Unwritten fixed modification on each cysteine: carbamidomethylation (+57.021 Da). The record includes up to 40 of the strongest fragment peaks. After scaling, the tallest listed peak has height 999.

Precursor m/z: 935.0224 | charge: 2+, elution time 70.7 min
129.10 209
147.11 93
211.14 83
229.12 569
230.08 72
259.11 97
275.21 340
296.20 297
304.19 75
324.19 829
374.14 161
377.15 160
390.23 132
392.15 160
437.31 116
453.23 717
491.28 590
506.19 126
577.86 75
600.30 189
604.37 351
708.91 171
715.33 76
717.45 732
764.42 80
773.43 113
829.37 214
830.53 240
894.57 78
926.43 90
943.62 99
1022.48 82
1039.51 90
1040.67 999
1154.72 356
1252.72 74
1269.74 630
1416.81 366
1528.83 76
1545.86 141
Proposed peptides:
#1 [-17.0265]-QLVEFDNPLILITDKK - very high, 99%
Modifications: cyclisation to pyroglutamate on the N-terminus | Calculated monoisotopic mass: 1868.0295 Da | Precursor error: +0.4 ppm | Backbone bonds with an ion: 13 of 15 | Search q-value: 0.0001 | From protein: Chaperonin GroEL 2 (groEL2, P22034) | Protein positions: 209-224 | Neutral mass: 1868.030 Da
Annotation:
mz,ion
1040.67,y9
324.19,b3
717.45,y6
453.23,b4
1269.74,y11
491.28,y4
229.12,int. VE
1416.81,y12
1154.72,y10
604.37,y5
275.21,y2
296.20,a3
830.53,y7
829.37,b7
129.10,y1-H2O
600.30,b5
708.91,y12^2
374.14,int. EFD-H2O
392.15,int. EFD
377.15,int. FDN
1545.86,y13
390.23,y3
506.19,int. EFDN
437.31,int. PLIL
773.43,y13^2
943.62,y8
147.11,y1
926.43,b8
1039.51,b9
211.14,int. PL
1022.48,b9-NH3
764.42,y13-H2O^2
1528.83,y13-NH3
715.33,b6
577.86,y10^2
1252.72,y11-NH3
230.08,int. DN

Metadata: Source organism: Synechocystis sp. PCC 6803 substr. GT-I. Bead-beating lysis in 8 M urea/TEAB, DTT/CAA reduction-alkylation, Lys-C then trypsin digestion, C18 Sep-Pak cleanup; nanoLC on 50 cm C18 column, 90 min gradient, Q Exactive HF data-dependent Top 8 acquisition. Recorded for this sample: strain: PCC 6803 substrain GT-I; material: cells; medium: BG-11; setting: turbidostat photobioreactor, artificial day-night light regime, 7% CO2. For digestion, trypsin was used. Fragmentation by HCD; spectra measured on Q Exactive HF.